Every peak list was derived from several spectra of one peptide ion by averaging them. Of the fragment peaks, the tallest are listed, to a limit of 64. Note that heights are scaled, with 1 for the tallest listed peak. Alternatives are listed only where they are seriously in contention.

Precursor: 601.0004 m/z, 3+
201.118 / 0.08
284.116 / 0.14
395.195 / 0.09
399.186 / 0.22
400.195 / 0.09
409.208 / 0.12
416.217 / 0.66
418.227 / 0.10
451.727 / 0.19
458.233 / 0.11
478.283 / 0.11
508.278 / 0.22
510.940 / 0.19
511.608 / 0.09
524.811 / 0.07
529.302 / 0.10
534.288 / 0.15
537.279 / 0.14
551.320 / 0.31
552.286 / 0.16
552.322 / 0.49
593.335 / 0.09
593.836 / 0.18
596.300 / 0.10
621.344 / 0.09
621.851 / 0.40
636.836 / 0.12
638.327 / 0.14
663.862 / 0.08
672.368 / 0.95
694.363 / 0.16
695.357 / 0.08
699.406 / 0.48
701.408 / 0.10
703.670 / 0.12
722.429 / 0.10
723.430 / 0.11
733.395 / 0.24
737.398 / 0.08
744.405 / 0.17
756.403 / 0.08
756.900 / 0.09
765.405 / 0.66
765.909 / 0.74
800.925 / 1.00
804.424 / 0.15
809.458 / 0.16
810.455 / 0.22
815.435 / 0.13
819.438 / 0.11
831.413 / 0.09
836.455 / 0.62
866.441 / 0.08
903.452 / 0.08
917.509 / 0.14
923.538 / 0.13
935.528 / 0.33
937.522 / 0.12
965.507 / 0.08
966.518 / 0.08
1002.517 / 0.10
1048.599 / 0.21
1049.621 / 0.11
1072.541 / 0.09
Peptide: SLAWTGHLVHVAIPGSR
Reliability: 0.99
Intensity explained: 61%
What each peak is: {"201.118": "b2", "399.186": "y4-17", "400.195": "y4-17 13C", "409.208": "internal TGHL", "416.217": "y4", "458.233": "b4", "524.811": "y10^2", "529.302": "y5", "534.288": "y15^3", "593.335": "y11^2", "621.851": "y12^2", "636.836": "b12^2", "663.862": "y13-17^2", "672.368": "y13^2", "699.406": "y7", "756.403": "y14-18^2", "756.900": "y14-17^2", "765.405": "y14^2", "765.909": "y14^2 13C", "800.925": "y15^2", "819.438": "y8-17", "836.455": "y8", "866.441": "b8", "917.509": "y9-18", "935.528": "y9", "937.522": "a9", "965.507": "b9", "966.518": "b9 13C", "1048.599": "y10"}

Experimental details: Species: Zea mays. The spectra were recorded with CID fragmentation.